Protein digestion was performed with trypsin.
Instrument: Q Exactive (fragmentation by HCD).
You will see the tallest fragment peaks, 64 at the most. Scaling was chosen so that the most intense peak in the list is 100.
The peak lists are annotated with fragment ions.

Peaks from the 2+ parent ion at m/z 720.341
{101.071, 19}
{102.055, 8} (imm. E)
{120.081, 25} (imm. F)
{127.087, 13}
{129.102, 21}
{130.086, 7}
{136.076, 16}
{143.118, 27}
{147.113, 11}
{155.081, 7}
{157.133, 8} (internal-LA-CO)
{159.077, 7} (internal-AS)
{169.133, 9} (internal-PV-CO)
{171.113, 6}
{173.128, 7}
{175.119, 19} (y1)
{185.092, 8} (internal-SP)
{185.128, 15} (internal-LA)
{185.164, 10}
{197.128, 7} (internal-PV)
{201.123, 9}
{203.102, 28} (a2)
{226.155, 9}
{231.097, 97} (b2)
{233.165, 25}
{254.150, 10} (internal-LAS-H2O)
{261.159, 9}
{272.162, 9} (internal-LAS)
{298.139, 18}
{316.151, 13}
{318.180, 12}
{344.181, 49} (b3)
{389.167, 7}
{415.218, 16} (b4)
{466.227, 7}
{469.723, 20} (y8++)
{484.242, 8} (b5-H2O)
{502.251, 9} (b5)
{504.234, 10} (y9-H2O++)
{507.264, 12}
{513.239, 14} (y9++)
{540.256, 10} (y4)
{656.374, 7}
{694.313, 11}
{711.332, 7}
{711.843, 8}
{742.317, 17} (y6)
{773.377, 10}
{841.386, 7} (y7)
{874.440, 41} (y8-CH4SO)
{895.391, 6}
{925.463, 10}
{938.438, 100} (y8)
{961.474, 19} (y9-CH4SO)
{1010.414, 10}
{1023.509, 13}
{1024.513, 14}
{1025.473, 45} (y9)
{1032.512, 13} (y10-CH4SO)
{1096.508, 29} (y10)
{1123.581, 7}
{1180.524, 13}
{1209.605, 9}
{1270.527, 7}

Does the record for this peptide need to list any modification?
Yes (oxidation on M11).

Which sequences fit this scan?
1. TELASPVSDFM[+15.9949]AR - 0.90

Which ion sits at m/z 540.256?
The annotation at m/z 540.256 is y4, which stands for the last 4 residues (FMAR), charge 1+.